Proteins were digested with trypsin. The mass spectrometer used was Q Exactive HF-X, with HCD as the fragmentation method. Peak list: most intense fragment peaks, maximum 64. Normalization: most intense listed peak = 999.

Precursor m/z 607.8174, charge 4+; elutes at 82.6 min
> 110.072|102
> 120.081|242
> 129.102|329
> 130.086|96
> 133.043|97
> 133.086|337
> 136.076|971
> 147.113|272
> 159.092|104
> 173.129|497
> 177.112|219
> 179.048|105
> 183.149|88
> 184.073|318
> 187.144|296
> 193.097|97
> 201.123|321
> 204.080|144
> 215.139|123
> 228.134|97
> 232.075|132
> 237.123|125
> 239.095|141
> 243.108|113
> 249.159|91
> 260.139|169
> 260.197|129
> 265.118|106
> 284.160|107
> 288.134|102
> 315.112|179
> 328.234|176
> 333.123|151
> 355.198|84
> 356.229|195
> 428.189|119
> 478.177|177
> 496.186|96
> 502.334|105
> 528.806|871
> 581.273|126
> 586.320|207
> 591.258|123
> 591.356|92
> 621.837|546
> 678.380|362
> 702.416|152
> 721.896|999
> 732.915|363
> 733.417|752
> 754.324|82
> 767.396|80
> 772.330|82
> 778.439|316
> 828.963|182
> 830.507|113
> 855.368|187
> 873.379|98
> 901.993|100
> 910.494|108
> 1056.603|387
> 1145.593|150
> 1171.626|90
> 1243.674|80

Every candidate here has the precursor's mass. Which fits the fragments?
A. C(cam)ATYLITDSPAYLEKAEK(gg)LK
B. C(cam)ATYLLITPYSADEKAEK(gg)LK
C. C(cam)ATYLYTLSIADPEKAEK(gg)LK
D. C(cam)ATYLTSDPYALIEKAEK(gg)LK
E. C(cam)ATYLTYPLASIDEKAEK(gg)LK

Answer C: C(cam)ATYLYTLSIADPEKAEK(gg)LK. Ion matches (b and y): 9 for A, 10 for B, 20 for C, 9 for D and 11 for E.

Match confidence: very high, 99%
What each peak is: 129.102 = y1-18 | 130.086 = y1-17 | 133.043 = a1 | 136.076 = imm. Y | 147.113 = y1 | 173.129 = LS-28 internal | 187.144 = TL-28 internal | 201.123 = LS internal | 204.080 = a2 | 215.139 = TL internal | 232.075 = b2 | 237.123 = TY-28 internal | 260.197 = y2 | 265.118 = TY internal | 315.112 = b3-18 | 328.234 = K(gg)L-28 internal | 333.123 = b3 | 355.198 = PEK internal | 356.229 = K(gg)L internal | 478.177 = b4-18 | 496.186 = b4 | 502.334 = y3 | 528.806 = y8^2+ | 586.320 = y9^2+ | 591.258 = b5-18 | 621.837 = y10^2+ | 678.380 = y11^2+ | 702.416 = y5 | 721.896 = y12^2+ | 754.324 = b6-18 | 772.330 = b6 | 778.439 = y13^2+ | 828.963 = y14^2+ | 830.507 = y6 | 855.368 = b7-18 | 873.379 = b7 | 910.494 = y15^2+ | 1056.603 = y8 | 1171.626 = y9